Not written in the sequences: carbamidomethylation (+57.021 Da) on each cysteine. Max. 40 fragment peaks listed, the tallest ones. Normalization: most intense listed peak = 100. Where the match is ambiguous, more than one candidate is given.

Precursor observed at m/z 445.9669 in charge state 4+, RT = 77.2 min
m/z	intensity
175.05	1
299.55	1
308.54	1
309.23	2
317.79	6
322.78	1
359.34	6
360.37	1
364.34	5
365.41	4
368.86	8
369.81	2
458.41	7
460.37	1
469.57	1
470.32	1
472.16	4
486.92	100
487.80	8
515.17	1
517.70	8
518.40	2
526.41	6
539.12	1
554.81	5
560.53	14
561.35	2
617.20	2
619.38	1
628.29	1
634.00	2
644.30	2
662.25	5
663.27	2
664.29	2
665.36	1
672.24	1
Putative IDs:
1) TEHM[+15.9949]FFGADRIDAVR	99%
Formula: C77H117N23O24S; Monoisotopic mass: 1779.8363 Da; Precursor mass error: +1.3 ppm; Intensity explained: 59%; Cleavages seen: 4 of 14; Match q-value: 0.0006; Residues whose order the peaks leave open: T1-M4, A8-R15
Labelled peaks:
458.41	y8++
486.92	y9++
560.53	y10++
634.00	y11++
662.25	b5
663.27	b5 isotope

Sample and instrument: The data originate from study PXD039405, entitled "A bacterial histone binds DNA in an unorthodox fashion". Conditions of this sample: organism: Bdellovibrio bacteriovorus; material: cells; extract: sucrose gradient top fraction (soluble cytosolic proteins); method: LTQ Orbitrap Velos, CID, 120 min stepped gradient. Digestion was done with trypsin. The experiment used CID for fragmentation. Expect fragment mass errors of up to 0.5 m/z.